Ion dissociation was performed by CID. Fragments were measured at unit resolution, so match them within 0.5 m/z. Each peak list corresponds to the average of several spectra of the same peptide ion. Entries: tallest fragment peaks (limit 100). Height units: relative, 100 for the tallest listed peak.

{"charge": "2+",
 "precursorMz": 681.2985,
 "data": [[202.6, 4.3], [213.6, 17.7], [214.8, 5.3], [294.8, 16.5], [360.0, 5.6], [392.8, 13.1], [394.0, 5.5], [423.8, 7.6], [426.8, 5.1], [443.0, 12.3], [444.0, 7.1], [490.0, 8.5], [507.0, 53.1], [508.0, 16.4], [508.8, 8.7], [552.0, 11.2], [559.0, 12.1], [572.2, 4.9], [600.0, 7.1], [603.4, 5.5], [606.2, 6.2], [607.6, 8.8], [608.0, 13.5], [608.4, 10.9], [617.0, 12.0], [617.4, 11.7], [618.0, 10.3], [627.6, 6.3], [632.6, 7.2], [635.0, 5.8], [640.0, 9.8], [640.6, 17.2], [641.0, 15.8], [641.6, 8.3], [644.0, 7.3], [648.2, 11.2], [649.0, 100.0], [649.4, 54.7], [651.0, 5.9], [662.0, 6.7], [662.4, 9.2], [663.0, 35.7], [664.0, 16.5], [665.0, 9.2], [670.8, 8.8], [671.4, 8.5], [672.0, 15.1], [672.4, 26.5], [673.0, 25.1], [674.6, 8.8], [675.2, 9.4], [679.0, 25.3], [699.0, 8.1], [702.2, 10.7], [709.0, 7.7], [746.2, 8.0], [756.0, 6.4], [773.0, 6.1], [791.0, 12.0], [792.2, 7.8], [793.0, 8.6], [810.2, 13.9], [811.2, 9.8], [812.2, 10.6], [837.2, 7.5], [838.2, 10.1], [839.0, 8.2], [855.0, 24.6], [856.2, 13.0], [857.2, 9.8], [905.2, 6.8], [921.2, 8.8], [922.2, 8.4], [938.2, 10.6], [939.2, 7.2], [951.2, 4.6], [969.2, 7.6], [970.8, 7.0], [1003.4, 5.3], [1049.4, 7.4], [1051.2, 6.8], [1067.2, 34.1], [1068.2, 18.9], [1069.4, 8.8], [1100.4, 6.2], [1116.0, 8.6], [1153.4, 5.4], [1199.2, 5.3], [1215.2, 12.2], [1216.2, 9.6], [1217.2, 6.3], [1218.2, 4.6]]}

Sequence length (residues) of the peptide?
11 residues.

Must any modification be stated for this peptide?
Yes, the peptide has oxidation on M2, oxidation on M5 and oxidation on M9.

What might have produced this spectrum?
1. FM(ox)EQM(ox)GVNM(ox)VK, 99%

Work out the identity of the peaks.
* 294.8 = b2
* 392.8 = y3
* 423.8 = b3
* 490.0 = y4-NH3
* 507.0 = y4
* 508.0 = y4+i
* 552.0 = b4
* 606.2 = y5
* 607.6 = y10^2
* 663.0 = y6
* 664.0 = y6+i
* 672.0 = p-H2O^2
* 699.0 = b5
* 756.0 = b6
* 810.2 = y7
* 837.2 = b7-H2O
* 855.0 = b7
* 921.2 = y8-NH3
* 938.2 = y8
* 939.2 = y8+i
* 951.2 = b8-H2O
* 969.2 = b8
* 1067.2 = y9
* 1068.2 = y9+i
* 1116.0 = b9
* 1215.2 = b10
* 1216.2 = b10+i

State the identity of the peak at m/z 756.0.
The signal at m/z 756.0 corresponds to b6, namely the first 6 residues (FMEQMG), charge 1+.

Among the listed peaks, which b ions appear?
b2, b3, b4, b5, b6, b7, b8, b9 and b10.

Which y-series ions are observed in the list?
y3, y4, y5, y6, y7, y8, y9 and y10.